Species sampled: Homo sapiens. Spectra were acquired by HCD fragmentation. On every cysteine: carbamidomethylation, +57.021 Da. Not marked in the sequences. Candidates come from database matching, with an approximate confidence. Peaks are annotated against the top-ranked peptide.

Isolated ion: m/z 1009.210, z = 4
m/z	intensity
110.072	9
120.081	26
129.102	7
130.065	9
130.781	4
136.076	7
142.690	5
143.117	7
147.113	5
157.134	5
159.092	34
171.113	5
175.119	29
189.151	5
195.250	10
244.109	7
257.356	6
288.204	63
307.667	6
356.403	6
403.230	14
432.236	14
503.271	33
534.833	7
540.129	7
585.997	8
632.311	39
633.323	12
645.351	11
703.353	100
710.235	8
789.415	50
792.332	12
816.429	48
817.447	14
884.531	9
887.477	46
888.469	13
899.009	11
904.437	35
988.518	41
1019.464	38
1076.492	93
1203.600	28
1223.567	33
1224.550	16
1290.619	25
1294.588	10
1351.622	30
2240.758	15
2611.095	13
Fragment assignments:
imm(H)	110.072
imm(F)	120.081
imm(W)	159.092
y1	175.119
internal WG	244.109
y2	288.204
y3	403.230
y5	645.351
y7	789.415
y8	904.437
b8-H2O	988.518
y9	1019.464
y10	1076.492
y11	1223.567
y12	1294.588
y13	1351.622
y23-NH3	2611.095
Rank 1: EELRHIDLVEGDEGRMCINTEWGAFGDDGSLEDIR, 90%
PTMs: only the fixed ones
Theoretical neutral mass: 4032.8218 Da
Intensity explained: 49%
From protein: Hexokinase-1 (HK1, P19367)
Position in protein: 240-274
Organism: Homo sapiens
Order taken from the database: E1-W22, G29-S30, L31-E32